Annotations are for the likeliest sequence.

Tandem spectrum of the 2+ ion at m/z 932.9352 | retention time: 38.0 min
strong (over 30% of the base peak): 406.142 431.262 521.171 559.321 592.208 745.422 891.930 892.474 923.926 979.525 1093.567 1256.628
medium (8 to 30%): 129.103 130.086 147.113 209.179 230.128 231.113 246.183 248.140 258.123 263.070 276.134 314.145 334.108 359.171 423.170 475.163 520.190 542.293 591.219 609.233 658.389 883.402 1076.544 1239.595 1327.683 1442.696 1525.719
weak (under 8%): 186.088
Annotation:
b4-NH3	521.17
y10	1093.57
y11	1256.63
y4	431.26
y9	979.53
y7	745.42
b5-NH3	592.21
b3-NH3	406.14
prec-H2O^2+	923.93
y5	559.32
y13	1442.70
a2	248.14
internal-M(+15.99)D	263.07
y6	658.39
y1-H2O	129.10
y5-NH3	542.29
b4-H2O	520.19
y1	147.11
y10-NH3	1076.54
y2	246.18
b2	276.13
internal-M(+15.99)DA	334.11
b2-H2O	258.12
b5-H2O	591.22
b3-CH4SO	359.17
b3	423.17
internal-QGQ	314.15
y1-NH3	130.09
b5	609.23
y11-NH3	1239.60
internal-QG	186.09
Best match: QFM(+15.99)DAYNSFSVQGQVK
Est. probability: 99%
Close rivals: none found
Modified residues: oxidation on M3 | Chemical formula: C82H121N21O27S | Monoisotopic mass: 1863.8461 Da | Intensity explained: 85% | Bond coverage: 11 of 15 | Source protein: Thiol:disulfide interchange protein (C5615_01440, A0A2S8J5Q3) | Residues: 145-160 | Residues the ladder does not order: Q1-F2, D4-A5, S8-F9, G13-Q14

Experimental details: The sample material stems from Burkholderia sp. H5.7(2011). Conditions of this sample: strain: SRS-46; genome: SAMN08567954; material: cells; treatment: uranyl nitrate; dose: 1000 µM uranium; time: 1 day; medium: 4 M medium with 0.04% yeast extract. Proteolysis was carried out with trypsin. MS used: Q Exactive.